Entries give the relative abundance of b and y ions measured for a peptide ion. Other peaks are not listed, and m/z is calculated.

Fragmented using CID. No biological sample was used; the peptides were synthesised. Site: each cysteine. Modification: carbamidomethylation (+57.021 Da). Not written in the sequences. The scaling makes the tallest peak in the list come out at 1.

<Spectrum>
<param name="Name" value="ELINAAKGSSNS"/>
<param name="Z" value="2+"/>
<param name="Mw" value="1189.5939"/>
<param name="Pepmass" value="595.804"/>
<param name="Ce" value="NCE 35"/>
<mz_array>220.093 243.134 290.140 307.125 356.218 361.177 394.157 399.229 418.199 442.745 451.178 470.261 474.741 486.261 531.283 541.298 543.283 579.273 612.335 650.310 721.348 740.430 797.452 835.390 884.484 948.474 971.516 1061.559 1085.559</mz_array>
<intensity_array>0.05 0.26 0.07 0.13 0.15 0.01 0.04 0.03 0.05 0.03 0.23 0.08 0.30 0.07 0.08 0.36 0.69 0.49 0.20 1.00 0.37 0.17 0.05 0.95 0.34 0.33 0.15 0.02 0.02</intensity_array>
<annotation>"y2" "b2" "y6^2" "y3" "b3" "y8^2" "y4" "b8^2" "y9^2" "b9^2" "y5" "b4" "y10^2" "b10^2" "y11^2" "b5" "b11^2" "y6" "b6" "y7" "y8" "b7" "b8" "y9" "b9" "y10" "b10" "y11" "b11"</annotation>
</Spectrum>

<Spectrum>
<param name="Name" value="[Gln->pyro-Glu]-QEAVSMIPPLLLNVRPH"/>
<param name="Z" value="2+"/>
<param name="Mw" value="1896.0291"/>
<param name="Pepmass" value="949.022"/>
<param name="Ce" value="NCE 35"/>
<mz_array>312.119 409.231 411.187 481.301 498.219 578.353 622.342 629.260 634.896 735.426 742.344 743.932 848.510 1058.647 1155.700 1268.784 1644.914</mz_array>
<intensity_array>0.02 0.01 0.16 0.02 0.05 0.23 0.04 0.06 0.01 0.05 0.06 0.03 0.04 0.04 1.00 0.05 0.02</intensity_array>
<annotation>"b3" "y3" "b4" "y8^2" "b5" "y10^2" "y5" "b6" "y11^2" "y6" "b7" "y13^2" "y7" "y9" "y10" "y11" "b15"</annotation>
</Spectrum>

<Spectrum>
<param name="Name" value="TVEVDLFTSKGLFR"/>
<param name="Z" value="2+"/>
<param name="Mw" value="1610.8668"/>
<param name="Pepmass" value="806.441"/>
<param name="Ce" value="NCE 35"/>
<mz_array>322.187 330.166 404.737 429.234 435.271 478.272 492.293 534.814 544.261 560.798 589.309 592.327 620.388 641.861 645.851 657.345 706.383 707.420 719.385 755.917 808.468 905.461 955.536 992.494 1068.620 1120.589 1177.610 1183.647 1282.715 1290.694 1411.758 1437.762</mz_array>
<intensity_array>0.06 0.13 0.04 0.06 0.05 0.05 0.41 0.21 0.10 0.02 0.02 0.18 0.20 0.55 0.04 0.10 1.00 0.45 0.02 0.06 0.07 0.04 0.96 0.04 0.60 0.04 0.03 0.66 0.21 0.05 0.22 0.09</intensity_array>
<annotation>"y2" "b3" "y7^2" "b4" "y3" "y8^2" "y4" "y9^2" "b5" "b10^2" "b11^2" "y10^2" "y5" "y11^2" "b12^2" "b6" "y12^2" "y6" "b13^2" "y13^2" "y7" "b8" "y8" "b9" "y9" "b10" "b11" "y10" "y11" "b12" "y12" "b13"</annotation>
</Spectrum>

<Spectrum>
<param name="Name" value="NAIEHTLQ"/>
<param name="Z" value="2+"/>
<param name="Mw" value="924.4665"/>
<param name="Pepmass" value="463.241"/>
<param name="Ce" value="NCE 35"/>
<mz_array>147.076 186.087 260.160 299.171 333.664 361.208 370.701 390.206 406.219 428.214 498.267 565.273 627.310 666.321 740.394 779.405</mz_array>
<intensity_array>0.27 0.31 0.04 0.49 0.05 0.09 0.13 0.11 0.11 0.07 0.09 0.05 0.73 0.05 1.00 0.78</intensity_array>
<annotation>"y1" "b2" "y2" "b3" "b6^2" "y3" "y6^2" "b7^2" "y7^2" "b4" "y4" "b5" "y5" "b6" "y6" "b7"</annotation>
</Spectrum>